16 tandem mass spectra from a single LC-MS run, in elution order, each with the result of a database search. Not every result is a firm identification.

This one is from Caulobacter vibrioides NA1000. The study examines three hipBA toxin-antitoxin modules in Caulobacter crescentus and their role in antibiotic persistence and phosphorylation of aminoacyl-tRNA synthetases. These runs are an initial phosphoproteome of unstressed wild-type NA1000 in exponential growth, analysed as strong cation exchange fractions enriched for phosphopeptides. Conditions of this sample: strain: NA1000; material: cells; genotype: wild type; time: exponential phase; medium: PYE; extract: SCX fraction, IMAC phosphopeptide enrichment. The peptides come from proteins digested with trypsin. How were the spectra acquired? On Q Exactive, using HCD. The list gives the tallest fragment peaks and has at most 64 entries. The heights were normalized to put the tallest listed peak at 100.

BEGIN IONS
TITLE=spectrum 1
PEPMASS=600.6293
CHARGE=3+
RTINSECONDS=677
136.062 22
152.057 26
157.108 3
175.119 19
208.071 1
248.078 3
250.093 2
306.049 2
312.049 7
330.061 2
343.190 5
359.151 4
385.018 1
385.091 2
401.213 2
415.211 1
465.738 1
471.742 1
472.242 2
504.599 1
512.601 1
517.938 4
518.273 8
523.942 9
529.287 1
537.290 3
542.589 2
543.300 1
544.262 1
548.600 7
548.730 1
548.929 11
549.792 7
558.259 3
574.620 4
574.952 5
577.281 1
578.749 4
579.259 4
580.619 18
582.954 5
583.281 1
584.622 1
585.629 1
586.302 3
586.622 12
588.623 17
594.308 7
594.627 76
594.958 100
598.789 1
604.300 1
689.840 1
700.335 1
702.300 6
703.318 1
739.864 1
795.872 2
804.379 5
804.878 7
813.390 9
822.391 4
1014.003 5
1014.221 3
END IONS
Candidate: [Formyl]-SDLSRDRQEQRPER
Est. probability: 0.25
What each peak is:
mz,ion
594.96,prec-NH3+++
594.63,prec-H2O+++
175.12,y1
523.94,y12+++
813.39,b13++
549.79,y8++
804.88,b13-NH3++
702.30,b6
804.38,b13-H2O++
343.19,y5++
558.26,b9++
157.11,y1-H2O
401.21,y3
700.34,b11++
739.86,b12-H2O++
598.79,y9-NH3++
471.74,y7++

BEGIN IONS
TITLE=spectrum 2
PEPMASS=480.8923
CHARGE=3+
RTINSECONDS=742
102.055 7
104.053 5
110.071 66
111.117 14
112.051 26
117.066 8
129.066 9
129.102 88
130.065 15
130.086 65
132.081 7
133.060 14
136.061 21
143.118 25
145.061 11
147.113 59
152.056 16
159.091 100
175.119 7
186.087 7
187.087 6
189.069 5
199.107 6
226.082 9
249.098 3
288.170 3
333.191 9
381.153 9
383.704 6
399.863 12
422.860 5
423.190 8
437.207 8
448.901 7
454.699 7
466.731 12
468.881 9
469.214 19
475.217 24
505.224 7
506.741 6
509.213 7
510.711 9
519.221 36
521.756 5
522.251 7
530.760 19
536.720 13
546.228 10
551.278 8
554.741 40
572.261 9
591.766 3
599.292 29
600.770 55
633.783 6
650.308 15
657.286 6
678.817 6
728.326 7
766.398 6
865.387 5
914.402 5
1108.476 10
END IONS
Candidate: [Formyl]-SQHQNREEAWK
Est. probability: 0.85
What each peak is:
mz,ion
159.09,imm(W)
129.10,y1-H2O
110.07,imm(H)
130.09,y1-NH3
147.11,y1
554.74,b9++
519.22,b8++
599.29,y9++
475.22,prec-NH3+++
530.76,y8++
466.73,y7++
399.86,y9+++
1108.48,b9
546.23,b9-NH3++
333.19,y2
381.15,b3
510.71,b8-NH3++
226.08,b2-H2O
522.25,y8-NH3++
509.21,b4
102.06,imm(E)
454.70,b7++
521.76,y8-H2O++

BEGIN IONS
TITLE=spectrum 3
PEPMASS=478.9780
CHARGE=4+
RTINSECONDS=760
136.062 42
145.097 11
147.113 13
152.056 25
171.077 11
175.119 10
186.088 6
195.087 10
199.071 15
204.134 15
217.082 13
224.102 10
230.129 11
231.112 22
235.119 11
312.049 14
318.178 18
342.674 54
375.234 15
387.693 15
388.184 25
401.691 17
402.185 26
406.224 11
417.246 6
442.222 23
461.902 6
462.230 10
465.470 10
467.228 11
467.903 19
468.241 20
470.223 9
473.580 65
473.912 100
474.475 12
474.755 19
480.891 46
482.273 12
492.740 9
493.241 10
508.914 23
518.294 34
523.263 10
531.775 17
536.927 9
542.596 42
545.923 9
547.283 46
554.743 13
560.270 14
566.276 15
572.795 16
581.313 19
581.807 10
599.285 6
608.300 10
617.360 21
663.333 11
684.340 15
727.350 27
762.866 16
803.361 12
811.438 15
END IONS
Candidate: [Formyl]-STATAESRPYHHGDLSR
Est. probability: 0.75
Lower-ranked matches: ST[Formyl]ATAESRPYHHGDLSR (prob. 0.05); S[Formyl]TATAESRPYHHGDLSR (prob. 0.05)
Too few site-determining ions to place the modification firmly.
What each peak is (top candidate):
mz,ion
342.67,y6++
547.28,y5
542.60,y14+++
727.35,y12++
442.22,y11+++
508.91,y13+++
762.87,y13++
566.28,y15+++
199.07,b2-H2O
375.23,y3
684.34,y6
217.08,b2
474.48,prec-H2O++++
175.12,y1
493.24,y8++ M+1
492.74,y8++

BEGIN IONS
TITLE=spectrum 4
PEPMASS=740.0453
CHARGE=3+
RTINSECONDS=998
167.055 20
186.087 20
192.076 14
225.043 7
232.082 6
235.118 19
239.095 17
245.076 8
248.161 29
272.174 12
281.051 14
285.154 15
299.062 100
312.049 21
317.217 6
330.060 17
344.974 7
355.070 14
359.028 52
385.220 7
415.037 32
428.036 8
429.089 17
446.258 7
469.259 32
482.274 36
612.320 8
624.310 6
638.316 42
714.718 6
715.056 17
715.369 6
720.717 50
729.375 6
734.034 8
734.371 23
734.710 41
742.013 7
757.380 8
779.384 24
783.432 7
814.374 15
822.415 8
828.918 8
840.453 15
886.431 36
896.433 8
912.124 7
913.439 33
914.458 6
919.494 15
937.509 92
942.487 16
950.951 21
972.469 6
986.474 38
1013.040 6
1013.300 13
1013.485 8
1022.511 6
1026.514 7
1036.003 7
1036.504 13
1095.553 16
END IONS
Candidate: YSRRPGTPASAMPGQVDEAVK picked at isotope +1
Est. probability: 0.75
What each peak is:
mz,ion
638.32,b12++
734.71,prec-NH3+++ M+2
986.47,b19++
886.43,b17++
779.38,b15++
734.37,prec-NH3+++ M+1
950.95,b18++
942.49,y9
1036.50,b20++ M+1
734.03,prec-NH3+++
828.92,b16++
1036.00,b20++
446.26,y4
317.22,y3

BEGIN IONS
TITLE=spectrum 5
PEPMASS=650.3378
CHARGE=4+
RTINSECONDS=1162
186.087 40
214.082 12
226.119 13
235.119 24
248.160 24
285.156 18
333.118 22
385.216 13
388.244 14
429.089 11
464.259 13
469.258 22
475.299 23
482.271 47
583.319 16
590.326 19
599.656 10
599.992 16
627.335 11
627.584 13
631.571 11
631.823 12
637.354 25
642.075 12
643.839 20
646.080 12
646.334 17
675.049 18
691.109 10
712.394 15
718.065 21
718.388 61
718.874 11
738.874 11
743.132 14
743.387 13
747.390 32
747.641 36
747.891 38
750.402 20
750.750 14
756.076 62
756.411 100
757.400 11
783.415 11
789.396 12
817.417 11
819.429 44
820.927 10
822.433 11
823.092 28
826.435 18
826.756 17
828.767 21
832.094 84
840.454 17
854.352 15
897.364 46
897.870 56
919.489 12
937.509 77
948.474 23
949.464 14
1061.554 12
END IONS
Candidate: NW[Dioxidation]NELIRPEKPQIETGADATRK
Est. probability: 0.85
What each peak is:
mz,ion
756.41,y20+++ M+1
756.08,y20+++
718.39,y7
819.43,y8
637.35,y17+++
948.47,y9
475.30,y4
333.12,b2
718.07,y19+++
828.77,y21+++
643.84,y12++
590.33,y5
675.05,y18+++
646.33,prec-NH3++++ M+1
599.99,y16+++ M+1
646.08,prec-NH3++++
1061.55,y10
817.42,b13-NH3++
599.66,y16+++
820.93,y15++

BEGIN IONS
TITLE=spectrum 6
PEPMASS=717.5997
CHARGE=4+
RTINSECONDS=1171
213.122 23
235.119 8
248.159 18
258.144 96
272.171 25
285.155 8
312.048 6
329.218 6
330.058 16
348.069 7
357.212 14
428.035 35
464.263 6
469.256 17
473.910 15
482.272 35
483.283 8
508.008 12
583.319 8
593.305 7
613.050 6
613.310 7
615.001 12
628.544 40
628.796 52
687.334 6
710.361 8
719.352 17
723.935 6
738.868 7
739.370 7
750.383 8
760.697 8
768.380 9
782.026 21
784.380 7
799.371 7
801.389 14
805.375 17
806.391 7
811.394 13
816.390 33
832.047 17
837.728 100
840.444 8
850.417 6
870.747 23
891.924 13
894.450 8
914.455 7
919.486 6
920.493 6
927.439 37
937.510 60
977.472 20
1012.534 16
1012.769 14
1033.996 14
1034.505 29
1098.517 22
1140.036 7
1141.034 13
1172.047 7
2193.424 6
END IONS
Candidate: SAVVPAM[Oxidation]ENVALW[Dioxidation]HERDISHSSVER
Est. probability: 0.35
What each peak is:
mz,ion
837.73,y21+++
258.14,b3
927.44,y15++
1034.51,b18++ M+1
870.75,y22+++
1098.52,y18++
977.47,b17++
805.38,y20+++
357.21,b4
801.39,b8
1034.00,b18++
891.92,y14++
768.38,b14-H2O++
285.16,internal-NVA
914.46,y8
1140.04,y19-CH4SO++
1172.05,y19++
593.31,y10++
329.22,a4

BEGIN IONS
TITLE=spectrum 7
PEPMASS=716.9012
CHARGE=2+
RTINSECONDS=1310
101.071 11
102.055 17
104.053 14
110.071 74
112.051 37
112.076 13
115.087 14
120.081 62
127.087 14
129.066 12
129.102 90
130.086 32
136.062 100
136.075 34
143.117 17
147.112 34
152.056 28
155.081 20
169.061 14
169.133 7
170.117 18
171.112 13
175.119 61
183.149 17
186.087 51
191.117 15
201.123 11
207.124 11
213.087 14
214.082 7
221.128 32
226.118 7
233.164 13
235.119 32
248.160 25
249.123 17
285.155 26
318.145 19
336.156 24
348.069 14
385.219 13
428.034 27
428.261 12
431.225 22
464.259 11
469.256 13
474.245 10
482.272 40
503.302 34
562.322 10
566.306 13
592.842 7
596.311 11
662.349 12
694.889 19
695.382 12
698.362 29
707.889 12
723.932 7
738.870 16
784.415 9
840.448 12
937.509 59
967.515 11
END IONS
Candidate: TFSIIK[Formyl]PDATRR
Est. probability: 0.35
What each peak is:
mz,ion
120.08,imm(F)
175.12,y1
503.30,y4
221.13,a2
698.36,y6-NH3
336.16,b3
431.23,b4-H2O
318.15,b3-H2O
249.12,b2
707.89,prec-H2O++
562.32,b5
592.84,y10++

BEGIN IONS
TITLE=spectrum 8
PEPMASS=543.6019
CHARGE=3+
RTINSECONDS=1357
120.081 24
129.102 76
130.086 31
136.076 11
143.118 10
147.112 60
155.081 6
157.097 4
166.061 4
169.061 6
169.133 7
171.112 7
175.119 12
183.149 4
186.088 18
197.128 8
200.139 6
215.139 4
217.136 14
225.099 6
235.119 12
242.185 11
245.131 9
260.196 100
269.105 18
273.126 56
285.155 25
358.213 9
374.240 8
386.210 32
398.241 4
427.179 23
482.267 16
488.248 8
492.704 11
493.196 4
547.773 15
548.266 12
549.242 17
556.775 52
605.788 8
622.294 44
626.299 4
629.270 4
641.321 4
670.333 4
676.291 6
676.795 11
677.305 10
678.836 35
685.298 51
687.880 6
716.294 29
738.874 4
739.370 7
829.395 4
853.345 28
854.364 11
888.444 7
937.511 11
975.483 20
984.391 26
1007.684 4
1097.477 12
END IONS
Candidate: [Formyl]-MLLMHSNNREDIK
Est. probability: 0.85
What each peak is:
mz,ion
260.20,y2
129.10,y1-H2O
147.11,y1
273.13,b2
556.78,y9++
685.30,b11++
622.29,y10++
678.84,y11++
386.21,b3
130.09,y1-NH3
975.48,y8
269.11,internal-MH
547.77,y9-H2O++
548.27,y9-NH3++
676.80,b11-NH3++
242.19,y2-H2O
245.13,a2
358.21,a3
488.25,y8++
888.44,y7
225.10,internal-HS
676.29,b11-H2O++

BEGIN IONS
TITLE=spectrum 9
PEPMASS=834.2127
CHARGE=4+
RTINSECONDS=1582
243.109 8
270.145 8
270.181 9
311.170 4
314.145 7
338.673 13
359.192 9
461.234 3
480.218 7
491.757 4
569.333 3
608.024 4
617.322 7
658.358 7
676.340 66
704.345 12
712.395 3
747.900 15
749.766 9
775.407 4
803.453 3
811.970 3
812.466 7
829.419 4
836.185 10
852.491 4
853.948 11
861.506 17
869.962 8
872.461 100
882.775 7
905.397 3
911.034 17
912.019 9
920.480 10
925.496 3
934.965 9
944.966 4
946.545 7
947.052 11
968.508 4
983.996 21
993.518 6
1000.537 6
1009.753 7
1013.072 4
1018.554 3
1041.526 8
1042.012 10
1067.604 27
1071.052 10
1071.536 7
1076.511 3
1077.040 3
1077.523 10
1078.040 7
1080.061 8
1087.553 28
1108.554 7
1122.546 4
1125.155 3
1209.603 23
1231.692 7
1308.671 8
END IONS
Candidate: VTGSVVRKPGDVIVNTVVAGGQLSQPVPVSW[Dioxidation]R
Est. probability: 0.40
What each peak is:
mz,ion
872.46,y7
676.34,y5
1087.55,y9
1067.60,b22++
911.03,b18++
861.51,b17++
338.67,y5++
947.05,b19++ M+1
270.18,internal-VVA
749.77,b23+++
243.11,internal-GGQ
1231.69,b25++
946.55,b19++
314.15,internal-AGGQ
480.22,y3
1000.54,y8
852.49,b17-H2O++
775.41,y6
491.76,y8-H2O++
803.45,b16-NH3++
811.97,b16++

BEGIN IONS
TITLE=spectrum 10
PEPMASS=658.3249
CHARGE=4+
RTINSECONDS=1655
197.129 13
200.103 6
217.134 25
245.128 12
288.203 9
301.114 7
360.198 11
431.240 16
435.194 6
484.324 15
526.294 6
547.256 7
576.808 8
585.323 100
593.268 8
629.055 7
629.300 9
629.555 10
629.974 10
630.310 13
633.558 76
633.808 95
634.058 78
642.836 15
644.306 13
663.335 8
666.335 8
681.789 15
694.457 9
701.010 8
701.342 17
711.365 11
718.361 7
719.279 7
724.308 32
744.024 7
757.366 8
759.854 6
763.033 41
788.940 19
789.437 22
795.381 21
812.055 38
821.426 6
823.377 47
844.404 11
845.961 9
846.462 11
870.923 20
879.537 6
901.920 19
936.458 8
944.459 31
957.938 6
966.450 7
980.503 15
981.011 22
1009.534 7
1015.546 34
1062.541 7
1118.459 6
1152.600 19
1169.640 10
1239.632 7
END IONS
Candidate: VPFGENVFTW[Dioxidation]HDPAALVGGGESRR
Est. probability: 0.85
What each peak is:
mz,ion
585.32,y12++
633.81,y23++++ M+1
634.06,y23++++ M+2
633.56,y23++++
763.03,y21+++
812.06,y22+++
944.46,y17++
870.92,y16++
701.34,y19+++ M+1
642.84,y13++
630.31,y17+++ M+1
197.13,b2
644.31,b6
844.40,y23+++
711.37,y14++
1169.64,y12
629.97,y17+++
701.01,y19+++
576.81,y12-NH3++
744.02,y20+++
718.36,y7
301.11,internal-GEN

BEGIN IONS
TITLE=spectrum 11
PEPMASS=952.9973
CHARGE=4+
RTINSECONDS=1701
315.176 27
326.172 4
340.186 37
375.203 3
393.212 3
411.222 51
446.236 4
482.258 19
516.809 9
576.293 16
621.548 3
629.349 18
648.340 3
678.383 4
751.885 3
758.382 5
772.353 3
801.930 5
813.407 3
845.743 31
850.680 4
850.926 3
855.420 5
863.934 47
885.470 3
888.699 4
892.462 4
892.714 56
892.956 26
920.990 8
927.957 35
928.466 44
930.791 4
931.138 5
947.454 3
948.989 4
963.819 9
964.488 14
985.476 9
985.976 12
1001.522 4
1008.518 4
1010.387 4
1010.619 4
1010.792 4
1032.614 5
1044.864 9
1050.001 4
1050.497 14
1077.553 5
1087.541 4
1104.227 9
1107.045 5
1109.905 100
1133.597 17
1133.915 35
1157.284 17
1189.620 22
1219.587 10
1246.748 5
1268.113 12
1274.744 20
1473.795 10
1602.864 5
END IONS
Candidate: [Formyl]-TLPAAPVEIVRVPPEIEDGAPNGYAQAPALDGSRPGR
Est. probability: 0.85
What each peak is:
mz,ion
1109.91,y32+++
411.22,b4
863.93,y17++
928.47,y19++ M+1
340.19,b3
927.96,y19++
845.74,y25+++
315.18,y6++
1189.62,y35+++
1274.74,b12
482.26,b5
629.35,y6
1133.60,y33+++
1157.28,y34+++
576.29,y17+++
985.98,y20++ M+1
1268.11,y25++
1219.59,y24++
985.48,y20++
963.82,y28+++
855.42,y17-NH3++
1246.75,a12
758.38,y15++
1077.55,y31+++
1050.00,y21++
1008.52,y10-NH3
1001.52,y29+++
930.79,y27+++
892.46,y35++++
678.38,b7
326.17,internal-PVE
648.34,y13++
813.41,y24+++
393.21,b4-H2O

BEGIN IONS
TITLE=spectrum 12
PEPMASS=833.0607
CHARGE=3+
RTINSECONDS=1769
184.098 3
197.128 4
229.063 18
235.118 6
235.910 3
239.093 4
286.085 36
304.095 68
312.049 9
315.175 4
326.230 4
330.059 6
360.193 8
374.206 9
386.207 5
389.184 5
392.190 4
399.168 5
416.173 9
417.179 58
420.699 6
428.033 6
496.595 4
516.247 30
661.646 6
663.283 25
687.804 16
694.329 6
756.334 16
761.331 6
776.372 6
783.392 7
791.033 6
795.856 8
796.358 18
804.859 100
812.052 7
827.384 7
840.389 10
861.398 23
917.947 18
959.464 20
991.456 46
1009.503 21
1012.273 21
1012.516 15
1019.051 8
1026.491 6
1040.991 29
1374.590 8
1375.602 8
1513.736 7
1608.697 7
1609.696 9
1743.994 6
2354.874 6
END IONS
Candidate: [Formyl]-MSGLVM[Oxidation]LLPHGYEGQGPEHSSAR
Est. probability: 0.40
What each peak is:
mz,ion
804.86,y15++
304.10,b3
417.18,b4
991.46,y18++
286.09,b3-H2O
516.25,b5
1040.99,y19++
663.28,b6
861.40,y16++
959.46,y18-CH4SO++
917.95,y17++
796.36,y15-NH3++
229.06,b2-H2O
687.80,y13++
756.33,y14++
840.39,y8
374.21,internal-M[Oxidation]LL
1609.70,y15 M+1
360.19,internal-LVM[Oxidation]
1375.60,y13 M+1
1374.59,y13
795.86,y15-H2O++
827.38,prec-NH3+++
1608.70,y15
420.70,y8++
235.12,internal-PH
776.37,b7
399.17,b4-H2O
389.18,a4
392.19,y7++
315.18,y3-H2O

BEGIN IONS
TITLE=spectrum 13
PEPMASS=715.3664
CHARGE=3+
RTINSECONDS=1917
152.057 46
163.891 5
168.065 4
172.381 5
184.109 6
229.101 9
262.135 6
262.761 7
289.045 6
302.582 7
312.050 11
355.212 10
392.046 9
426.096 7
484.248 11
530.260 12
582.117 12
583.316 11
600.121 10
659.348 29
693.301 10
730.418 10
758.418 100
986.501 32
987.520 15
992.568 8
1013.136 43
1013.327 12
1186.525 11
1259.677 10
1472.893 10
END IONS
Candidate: [Formyl]-VFREVVPMVSEM[Oxidation]IVEHAK
Est. probability: 0.30
What each peak is:
mz,ion
758.42,b6
986.50,b8
659.35,b5
530.26,y9++
484.25,y4
583.32,y5
730.42,a6
355.21,y3
229.10,internal-PM

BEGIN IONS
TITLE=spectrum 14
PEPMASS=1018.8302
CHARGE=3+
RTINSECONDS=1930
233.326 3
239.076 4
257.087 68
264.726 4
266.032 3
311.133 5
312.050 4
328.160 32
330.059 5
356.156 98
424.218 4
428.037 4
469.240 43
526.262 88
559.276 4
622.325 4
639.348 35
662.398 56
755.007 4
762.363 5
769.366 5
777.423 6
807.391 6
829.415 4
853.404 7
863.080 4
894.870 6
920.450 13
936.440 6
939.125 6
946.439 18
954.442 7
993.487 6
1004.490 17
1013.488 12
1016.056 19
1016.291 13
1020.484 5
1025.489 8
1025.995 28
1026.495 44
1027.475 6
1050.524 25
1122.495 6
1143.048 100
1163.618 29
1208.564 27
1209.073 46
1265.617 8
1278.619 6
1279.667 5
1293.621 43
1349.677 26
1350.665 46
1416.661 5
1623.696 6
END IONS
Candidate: [Formyl]-GGNVLGLMPHPDRAFDADLGSEDGAVLFR
Est. probability: 0.90
What each peak is:
mz,ion
1143.05,y21++
356.16,b4
526.26,b6
257.09,b3
662.40,y6
1209.07,y22++ M+1
1026.50,y19++ M+1
469.24,b5
1293.62,y24++
639.35,b7
328.16,a4
1026.00,y19++
1208.56,y22++
1349.68,y13
1050.52,y10
946.44,b18++
1004.49,b10
853.40,b16++
993.49,y9
1278.62,y12
777.42,y7
622.33,b7-NH3
239.08,b3-H2O

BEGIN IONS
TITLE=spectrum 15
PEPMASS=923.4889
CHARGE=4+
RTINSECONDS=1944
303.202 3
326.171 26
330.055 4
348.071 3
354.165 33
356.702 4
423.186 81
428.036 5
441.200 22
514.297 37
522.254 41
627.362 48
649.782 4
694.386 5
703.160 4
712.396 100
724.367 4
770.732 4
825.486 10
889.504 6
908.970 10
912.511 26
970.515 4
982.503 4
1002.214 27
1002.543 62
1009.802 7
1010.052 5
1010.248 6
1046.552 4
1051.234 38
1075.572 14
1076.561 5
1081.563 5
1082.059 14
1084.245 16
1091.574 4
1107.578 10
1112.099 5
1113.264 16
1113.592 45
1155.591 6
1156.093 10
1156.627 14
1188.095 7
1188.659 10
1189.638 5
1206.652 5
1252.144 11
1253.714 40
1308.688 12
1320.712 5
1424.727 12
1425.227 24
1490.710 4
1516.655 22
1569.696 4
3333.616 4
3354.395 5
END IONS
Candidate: [Formyl]-PDLSVFPITQRWPAERPDQIQLYSLPTPNGVK
Est. probability: 0.35
What each peak is:
mz,ion
712.40,y7
423.19,b4-H2O
1002.54,y26+++ M+1
1113.59,y29+++ M+1
522.25,b5-H2O
1051.23,y27+++
514.30,y5
354.17,b3
1002.21,y26+++
912.51,y9
326.17,a3
1425.23,b24-NH3++
441.20,b4
1113.26,y29+++
1084.25,y28+++
1075.57,y10
1424.73,b24-H2O++
1308.69,b22++
1252.14,b21++
1188.66,y11
825.49,y8
1188.10,b20++
694.39,y7-H2O
1112.10,y20++
356.70,y7++
303.20,y3

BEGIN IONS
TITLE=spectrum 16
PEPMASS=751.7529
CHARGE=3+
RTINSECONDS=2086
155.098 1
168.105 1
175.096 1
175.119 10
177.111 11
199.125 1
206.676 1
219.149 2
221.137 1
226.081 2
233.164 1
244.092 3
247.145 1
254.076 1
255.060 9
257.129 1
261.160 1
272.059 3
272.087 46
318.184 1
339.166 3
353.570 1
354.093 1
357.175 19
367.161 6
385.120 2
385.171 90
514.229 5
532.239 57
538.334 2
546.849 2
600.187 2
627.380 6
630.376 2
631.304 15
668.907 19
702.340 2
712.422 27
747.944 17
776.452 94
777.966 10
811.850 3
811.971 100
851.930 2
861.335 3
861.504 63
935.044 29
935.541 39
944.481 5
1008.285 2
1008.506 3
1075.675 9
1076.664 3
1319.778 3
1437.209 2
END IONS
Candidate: [Formyl]-NELFVAGASPFPVLRPILER
Est. probability: 0.85
What each peak is:
mz,ion
811.97,y15++
776.45,y14++
385.17,b3
861.50,y16++
532.24,b4
272.09,b2
935.54,y17++ M+1
935.04,y17++
712.42,y12++
357.18,a3
668.91,y11++
747.94,y13++
631.30,b5
175.12,y1
255.06,b2-NH3
367.16,b3-H2O
627.38,y5
514.23,b4-H2O
244.09,a2
1319.78,y11-NH3
219.15,internal-FV-CO
702.34,b6
546.85,y9++
538.33,y9-NH3++
254.08,b2-H2O
247.15,internal-FV
233.16,internal-LF-CO
261.16,internal-LF